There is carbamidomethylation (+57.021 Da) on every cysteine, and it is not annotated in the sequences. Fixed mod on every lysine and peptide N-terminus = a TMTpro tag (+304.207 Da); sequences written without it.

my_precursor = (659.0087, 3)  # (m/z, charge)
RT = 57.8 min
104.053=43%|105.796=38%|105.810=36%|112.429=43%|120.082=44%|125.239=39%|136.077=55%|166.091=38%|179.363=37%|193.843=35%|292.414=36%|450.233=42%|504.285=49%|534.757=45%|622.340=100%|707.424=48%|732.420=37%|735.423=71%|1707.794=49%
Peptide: TSELMYDVLDESLR
Match probability: 60%
Lower-ranked matches: nothing close
Matched peaks:
ion	m/z
y4	504.285
b3	622.340
b4	735.423
a4	707.424
imm. M	104.053
imm. Y	136.077

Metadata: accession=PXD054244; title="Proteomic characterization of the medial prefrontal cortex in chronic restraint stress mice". Sample species: Mus musculus. Experimental condition: material: medial prefrontal cortex. The protein sample was treated with trypsin for digestion. Instrument: Orbitrap Fusion Lumos.